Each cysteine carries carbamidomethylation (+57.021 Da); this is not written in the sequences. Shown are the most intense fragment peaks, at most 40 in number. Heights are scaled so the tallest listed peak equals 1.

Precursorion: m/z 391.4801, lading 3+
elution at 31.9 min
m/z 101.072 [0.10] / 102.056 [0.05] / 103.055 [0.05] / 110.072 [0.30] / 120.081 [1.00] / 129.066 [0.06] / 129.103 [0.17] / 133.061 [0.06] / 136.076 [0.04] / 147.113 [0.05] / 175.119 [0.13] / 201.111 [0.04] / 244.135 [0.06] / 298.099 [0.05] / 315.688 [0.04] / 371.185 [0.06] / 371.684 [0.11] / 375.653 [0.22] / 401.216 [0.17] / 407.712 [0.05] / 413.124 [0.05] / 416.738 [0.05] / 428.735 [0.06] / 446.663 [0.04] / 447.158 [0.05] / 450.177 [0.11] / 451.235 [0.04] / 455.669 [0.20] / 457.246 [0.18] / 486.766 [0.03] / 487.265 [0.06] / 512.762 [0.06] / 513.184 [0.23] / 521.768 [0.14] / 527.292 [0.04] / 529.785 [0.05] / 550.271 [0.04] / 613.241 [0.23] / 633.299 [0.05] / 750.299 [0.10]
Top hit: FDCHYCRD, probability 99%
Modifications: only the fixed ones | Monoisotopic mass: 1171.4175 Da | Mass error: +0.8 ppm | Bonds covered: 5 of 7 | Taxon: Mus musculus | Order taken from the database: C6-D8
Ion assignments:
120.081 immonium F
110.072 immonium H
613.241 y4
513.184 y7^2
375.653 y5^2
455.669 y6^2
450.177 y3
750.299 y5
413.124 internal DCH
298.099 internal CH
447.158 y6-17^2
136.076 immonium Y
446.663 y6-18^2

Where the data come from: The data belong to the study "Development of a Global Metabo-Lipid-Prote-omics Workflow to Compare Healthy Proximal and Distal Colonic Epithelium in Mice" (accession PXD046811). organism=Mus musculus. Sample conditions: genotype: wild type; health: healthy. Proteolytic enzyme: trypsin. Which instrument and fragmentation? Q Exactive HF-X and HCD.